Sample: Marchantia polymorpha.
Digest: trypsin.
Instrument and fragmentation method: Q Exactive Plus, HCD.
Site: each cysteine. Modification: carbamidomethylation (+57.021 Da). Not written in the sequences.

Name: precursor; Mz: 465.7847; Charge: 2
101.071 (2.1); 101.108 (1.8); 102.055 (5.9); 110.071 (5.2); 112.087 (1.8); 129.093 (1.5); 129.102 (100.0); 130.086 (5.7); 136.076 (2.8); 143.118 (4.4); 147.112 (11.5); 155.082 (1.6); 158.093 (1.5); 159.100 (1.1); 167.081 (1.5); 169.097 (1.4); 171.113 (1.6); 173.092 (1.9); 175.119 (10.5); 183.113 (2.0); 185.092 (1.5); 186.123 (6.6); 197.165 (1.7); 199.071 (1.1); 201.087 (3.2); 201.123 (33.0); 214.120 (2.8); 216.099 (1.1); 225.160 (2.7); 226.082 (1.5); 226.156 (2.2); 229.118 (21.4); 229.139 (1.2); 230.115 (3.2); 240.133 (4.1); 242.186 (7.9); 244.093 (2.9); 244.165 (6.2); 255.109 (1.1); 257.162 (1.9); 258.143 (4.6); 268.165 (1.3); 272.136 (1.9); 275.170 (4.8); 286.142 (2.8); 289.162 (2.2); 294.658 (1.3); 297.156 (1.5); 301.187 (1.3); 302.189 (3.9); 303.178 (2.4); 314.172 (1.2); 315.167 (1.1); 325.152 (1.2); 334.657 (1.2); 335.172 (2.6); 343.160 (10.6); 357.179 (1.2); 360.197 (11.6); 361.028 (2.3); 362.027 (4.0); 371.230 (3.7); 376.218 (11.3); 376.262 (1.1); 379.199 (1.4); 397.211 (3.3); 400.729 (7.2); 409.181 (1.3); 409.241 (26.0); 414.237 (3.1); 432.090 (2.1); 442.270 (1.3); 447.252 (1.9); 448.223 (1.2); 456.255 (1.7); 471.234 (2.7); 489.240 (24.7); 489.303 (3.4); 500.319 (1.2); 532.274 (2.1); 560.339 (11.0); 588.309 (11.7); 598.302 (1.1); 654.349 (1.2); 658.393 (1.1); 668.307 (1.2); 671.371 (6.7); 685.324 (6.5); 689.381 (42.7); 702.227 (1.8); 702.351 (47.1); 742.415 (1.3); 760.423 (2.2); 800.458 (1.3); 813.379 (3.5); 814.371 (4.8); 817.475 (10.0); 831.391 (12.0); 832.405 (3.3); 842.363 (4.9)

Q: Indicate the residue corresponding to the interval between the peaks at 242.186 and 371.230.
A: Taking the difference yields 129.044, in agreement with glutamate (E), residue mass 129.043.

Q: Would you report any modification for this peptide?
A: No reportable modification.

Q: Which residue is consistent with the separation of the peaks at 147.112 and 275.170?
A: The gap comes to 128.058. The residue that fits is glutamine (Q), residue mass 128.059.

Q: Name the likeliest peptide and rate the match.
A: IKEAITQK
P(correct): 99%

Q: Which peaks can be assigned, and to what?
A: 147.112: y1, 275.170: y2, 376.218: y3, 489.303: y4, 560.339: y5, 689.381: y6, 817.475: y7, 409.241: y7^2, 242.186: b2, 371.230: b3, 129.102: y1-H2O, 130.086: y1-NH3, 257.162: y2-H2O, 258.143: y2-NH3, 671.371: y6-H2O, 400.729: y7-NH3^2, 225.160: b2-NH3, 314.172: internal EAI, 101.071: imm Q, 101.108: imm K, 102.055: imm E
Apparently also in the isolation window: VENVEANR, charge 2, m/z 465.74; its peaks: 175.119: y1, 229.118: b2, 289.162: y2, 343.160: b3, 360.197: y3, 489.240: y4, 588.309: y5, 702.351: y6, 831.391: y7